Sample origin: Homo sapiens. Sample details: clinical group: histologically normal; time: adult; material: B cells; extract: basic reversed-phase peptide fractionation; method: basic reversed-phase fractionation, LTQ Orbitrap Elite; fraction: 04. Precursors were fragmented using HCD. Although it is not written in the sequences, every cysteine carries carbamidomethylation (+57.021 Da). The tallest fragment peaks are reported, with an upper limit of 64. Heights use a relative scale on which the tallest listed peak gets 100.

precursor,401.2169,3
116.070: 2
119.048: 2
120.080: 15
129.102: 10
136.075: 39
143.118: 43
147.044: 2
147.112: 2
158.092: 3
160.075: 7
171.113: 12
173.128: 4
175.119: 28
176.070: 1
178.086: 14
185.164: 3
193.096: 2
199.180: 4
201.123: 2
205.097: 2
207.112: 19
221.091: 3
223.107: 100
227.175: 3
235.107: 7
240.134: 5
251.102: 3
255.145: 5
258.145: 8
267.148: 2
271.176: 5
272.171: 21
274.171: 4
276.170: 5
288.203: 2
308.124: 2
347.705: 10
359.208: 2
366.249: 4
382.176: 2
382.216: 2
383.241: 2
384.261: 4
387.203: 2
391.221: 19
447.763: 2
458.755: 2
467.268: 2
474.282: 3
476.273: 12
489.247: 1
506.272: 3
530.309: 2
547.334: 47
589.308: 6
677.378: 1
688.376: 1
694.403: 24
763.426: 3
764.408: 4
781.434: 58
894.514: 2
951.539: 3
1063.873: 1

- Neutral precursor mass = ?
  1200.629 Da, which is the difference m/z − 1.00728 multiplied by 3.

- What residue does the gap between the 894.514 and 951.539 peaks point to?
  The match is glycine (G): gap 57.025, residue mass 57.021.

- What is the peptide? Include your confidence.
  SYGLSFFKPR (99%)

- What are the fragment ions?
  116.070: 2 [n/a]
119.048: 2 [n/a]
120.080: 15 [Imm-F]
129.102: 10 [n/a]
136.075: 39 [Imm-Y]
143.118: 43 [int GL-CO]
147.044: 2 [n/a]
147.112: 2 [n/a]
158.092: 3 [y1-NH3]
160.075: 7 [n/a]
171.113: 12 [int GL]
173.128: 4 [int LS-CO]
175.119: 28 [y1]
176.070: 1 [n/a]
178.086: 14 [n/a]
185.164: 3 [n/a]
193.096: 2 [int YG-CO]
199.180: 4 [n/a]
201.123: 2 [int LS]
205.097: 2 [n/a]
207.112: 19 [int SF-CO]
221.091: 3 [int YG]
223.107: 100 [a2]
227.175: 3 [n/a]
235.107: 7 [int SF]
240.134: 5 [int GLS-H2O]
251.102: 3 [b2]
255.145: 5 [y2-NH3]
258.145: 8 [int GLS]
267.148: 2 [n/a]
271.176: 5 [n/a]
272.171: 21 [y2]
274.171: 4 [y4^2]
276.170: 5 [int FK]
288.203: 2 [n/a]
308.124: 2 [b3]
347.705: 10 [y5^2]
359.208: 2 [n/a]
366.249: 4 [n/a]
382.176: 2 [int SFF]
382.216: 2 [y6-H2O^2]
383.241: 2 [y3-NH3]
384.261: 4 [n/a]
387.203: 2 [n/a]
391.221: 19 [y6^2]
447.763: 2 [y7^2]
458.755: 2 [n/a]
467.268: 2 [y8-H2O^2]
474.282: 3 [n/a]
476.273: 12 [y8^2]
489.247: 1 [n/a]
506.272: 3 [n/a]
530.309: 2 [y4-NH3]
547.334: 47 [y4]
589.308: 6 [n/a]
677.378: 1 [y5-NH3]
688.376: 1 [n/a]
694.403: 24 [y5]
763.426: 3 [y6-H2O]
764.408: 4 [y6-NH3]
781.434: 58 [y6]
894.514: 2 [y7]
951.539: 3 [y8]
1063.873: 1 [n/a]

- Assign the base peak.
  m/z 223.107 represents a2, namely the first 2 residues (SY), charge 1+, minus CO.